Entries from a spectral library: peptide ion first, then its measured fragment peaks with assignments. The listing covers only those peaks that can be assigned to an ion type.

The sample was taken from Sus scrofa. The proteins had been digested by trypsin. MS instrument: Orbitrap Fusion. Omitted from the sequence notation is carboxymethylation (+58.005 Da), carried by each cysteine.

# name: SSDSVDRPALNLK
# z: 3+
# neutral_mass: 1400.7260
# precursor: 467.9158
        mz     Height annotation
  129.1022      0.115     y1-H2O
  130.0863      0.087     y1-NH3
  147.0764      0.345         a2
  147.1128      0.172         y1
  157.0609      0.098     b2-H2O
  175.0713      0.242         b2
  203.0665      0.067    int(SD)
  260.1973      0.108         y2
  272.0881      0.098     b3-H2O
  290.0984      0.041         b3
  374.2409      0.049         y3
  406.2617      0.124       y7²⁺
  463.7747      0.105       y8²⁺
  513.3093      0.185       y9²⁺
  556.8257      0.619      y10²⁺
  605.3337      0.100  y11-H2O²⁺
  605.8311      0.105  y11-NH3²⁺
  614.3394      1.000      y11²⁺
  648.8495      0.095  y12-H2O²⁺
  649.3490      0.095 y12-H2O²⁺ iso1
  655.4141      0.081         y6
  657.8554      0.418      y12²⁺
  909.5133      0.046     y8-NH3
  926.5399      0.042         y8
//
Estimated confidence: 99%